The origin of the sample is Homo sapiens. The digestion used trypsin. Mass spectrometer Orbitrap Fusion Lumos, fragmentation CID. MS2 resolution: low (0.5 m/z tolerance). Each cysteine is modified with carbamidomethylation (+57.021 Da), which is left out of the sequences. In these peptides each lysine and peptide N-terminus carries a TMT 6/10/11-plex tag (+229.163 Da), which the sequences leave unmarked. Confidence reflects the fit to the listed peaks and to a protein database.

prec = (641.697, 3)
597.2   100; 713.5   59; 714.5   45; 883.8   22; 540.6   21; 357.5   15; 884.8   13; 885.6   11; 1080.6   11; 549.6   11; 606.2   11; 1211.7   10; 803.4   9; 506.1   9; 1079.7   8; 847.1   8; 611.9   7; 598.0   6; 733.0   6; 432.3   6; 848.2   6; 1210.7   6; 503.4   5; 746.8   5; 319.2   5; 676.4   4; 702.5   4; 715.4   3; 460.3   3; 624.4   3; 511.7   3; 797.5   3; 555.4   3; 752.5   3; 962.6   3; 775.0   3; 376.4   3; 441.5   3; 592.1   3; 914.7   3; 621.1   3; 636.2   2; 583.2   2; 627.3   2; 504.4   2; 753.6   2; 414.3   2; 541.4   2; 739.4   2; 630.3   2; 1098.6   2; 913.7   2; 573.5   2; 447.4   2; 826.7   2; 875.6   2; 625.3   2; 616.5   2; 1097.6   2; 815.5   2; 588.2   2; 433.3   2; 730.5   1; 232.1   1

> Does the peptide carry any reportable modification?
Negative.

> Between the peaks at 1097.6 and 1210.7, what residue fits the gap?
Spacing 113.1 -> leucine or isoleucine (L/I), residue mass 113.1.

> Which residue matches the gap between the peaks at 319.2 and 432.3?
Gap 113.1: leucine or isoleucine (L/I), residue mass 113.1.

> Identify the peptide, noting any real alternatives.
PSPIQEESIPIALSGR, 0.99

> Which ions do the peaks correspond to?
319.2 (y3); 432.3 (y4); 503.4 (y5); 713.5 (y7); 357.5 (y7^2); 624.4 (b4); 752.5 (b5); 506.1 (b7^2); 1097.6 (b8); 549.6 (b8^2); 1210.7 (b9); 606.2 (b9^2); 803.4 (b13^2); 1079.7 (b8-H2O); 1080.6 (b8-NH3); 540.6 (b8-H2O^2); 597.2 (b9-H2O^2); 433.3 (y4+i); 504.4 (y5+i); 625.3 (b4+i)

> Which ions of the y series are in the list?
y3, y4, y5 and y7.

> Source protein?
Probable ATP-dependent RNA helicase DDX6 (DDX6, P26196), residues 119 to 134.

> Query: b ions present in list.
b4, b5, b7, b8, b9 and b13.

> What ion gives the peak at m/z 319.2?
m/z 319.2 is labelled y3, which refers to the last 3 residues (SGR), charge 1+.